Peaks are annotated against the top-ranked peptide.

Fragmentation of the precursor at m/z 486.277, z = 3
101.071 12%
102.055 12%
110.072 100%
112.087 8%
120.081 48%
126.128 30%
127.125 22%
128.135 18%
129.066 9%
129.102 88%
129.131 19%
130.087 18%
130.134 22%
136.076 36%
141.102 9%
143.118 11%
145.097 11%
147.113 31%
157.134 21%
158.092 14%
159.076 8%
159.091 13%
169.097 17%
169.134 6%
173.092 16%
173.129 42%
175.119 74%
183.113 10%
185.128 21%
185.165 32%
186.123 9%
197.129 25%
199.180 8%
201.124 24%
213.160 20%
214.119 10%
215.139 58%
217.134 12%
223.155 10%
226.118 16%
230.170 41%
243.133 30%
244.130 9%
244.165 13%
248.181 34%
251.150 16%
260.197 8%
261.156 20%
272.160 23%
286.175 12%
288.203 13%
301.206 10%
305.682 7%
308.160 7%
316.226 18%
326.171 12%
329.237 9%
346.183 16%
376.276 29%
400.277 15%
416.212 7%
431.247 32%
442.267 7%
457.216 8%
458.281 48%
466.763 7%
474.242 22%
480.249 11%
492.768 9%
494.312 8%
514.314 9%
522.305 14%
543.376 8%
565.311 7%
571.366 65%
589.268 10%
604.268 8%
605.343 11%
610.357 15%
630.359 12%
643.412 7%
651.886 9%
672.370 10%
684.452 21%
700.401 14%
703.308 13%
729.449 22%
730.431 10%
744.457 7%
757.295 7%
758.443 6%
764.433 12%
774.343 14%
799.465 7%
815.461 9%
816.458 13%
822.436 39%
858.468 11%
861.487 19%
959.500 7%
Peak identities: 147.113 (y1), 261.156 (y2), 822.436 (y7), 959.500 (y8), 480.249 (y8++), 672.370 (y12++), 201.124 (b2), 272.160 (b3), 129.102 (y1-H2O), 130.087 (y1-NH3), 244.130 (y2-NH3), 183.113 (b2-H2O), 173.129 (a2), 244.165 (a3), 110.072 (immonium H), 136.076 (immonium Y)
Candidate sequences:
1. ISAILHPSTYLNK - 0.99
Elemental formula: C67H109N17O19
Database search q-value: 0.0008
From protein: WD repeat-containing protein 36 (WDR36, Q8NI36)
Protein's organism: Homo sapiens

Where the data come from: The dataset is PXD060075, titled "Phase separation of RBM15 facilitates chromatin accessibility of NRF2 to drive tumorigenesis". Organism of origin: Homo sapiens. Digestion of the proteins employed trypsin. Which instrument and fragmentation? Q Exactive and HCD.